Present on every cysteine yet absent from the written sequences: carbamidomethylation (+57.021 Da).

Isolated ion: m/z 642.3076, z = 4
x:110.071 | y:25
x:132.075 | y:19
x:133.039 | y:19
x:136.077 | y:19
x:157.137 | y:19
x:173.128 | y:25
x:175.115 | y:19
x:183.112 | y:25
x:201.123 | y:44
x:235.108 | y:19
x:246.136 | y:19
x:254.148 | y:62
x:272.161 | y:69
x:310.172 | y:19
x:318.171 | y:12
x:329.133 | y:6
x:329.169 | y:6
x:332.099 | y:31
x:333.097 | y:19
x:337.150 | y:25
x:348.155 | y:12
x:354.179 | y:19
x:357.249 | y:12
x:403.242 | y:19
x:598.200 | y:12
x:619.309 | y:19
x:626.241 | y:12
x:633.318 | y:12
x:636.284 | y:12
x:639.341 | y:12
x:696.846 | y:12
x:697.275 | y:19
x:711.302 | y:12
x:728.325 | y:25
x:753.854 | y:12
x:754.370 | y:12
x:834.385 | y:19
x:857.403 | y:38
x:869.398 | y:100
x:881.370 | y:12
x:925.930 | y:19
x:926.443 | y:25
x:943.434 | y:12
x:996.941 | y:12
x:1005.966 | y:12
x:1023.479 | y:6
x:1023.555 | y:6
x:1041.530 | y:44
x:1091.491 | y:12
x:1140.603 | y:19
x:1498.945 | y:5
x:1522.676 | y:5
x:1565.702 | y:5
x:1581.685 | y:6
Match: LSALGNCIACNDHVALTHTDLDR
How sure: very strong, 99%
Modified residues: only the fixed ones
Elemental formula: C105H172N34O37S2
Calculated monoisotopic mass: 2565.2064 Da
Explained intensity: 54%
Bonds covered: 13 of 22
From protein: Eukaryotic translation initiation factor 6 (LOC101511297, A0A1S2Z041)
Position in protein: 101-123
Organism: Cicer arietinum
Order not fixed by the main ion series: L1-S2, G5-N6, A9-C10, A15-L16, T17-H18, T19-R23
Peak labels:
619.309: y5
857.403: y7
1041.530: y9
1140.603: y10
639.341: y11^2
696.846: y12^2
753.854: y13^2
869.398: y15^2
925.930: y16^2
1005.966: y17^2
1091.491: y19^2
201.123: b2
272.161: b3
996.941: y17-H2O^2
183.112: b2-H2O
254.148: b3-H2O
173.128: a2
332.099: GNC internal
110.071: imm H

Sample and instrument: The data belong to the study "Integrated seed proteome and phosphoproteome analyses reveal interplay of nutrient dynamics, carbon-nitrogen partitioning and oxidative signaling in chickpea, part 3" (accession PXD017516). The sample was sourced from Cicer arietinum. Conditions of this sample: material: seed; extract: TiO2 phosphopeptide enrichment. Proteolysis: trypsin. Instrument: TripleTOF 6600.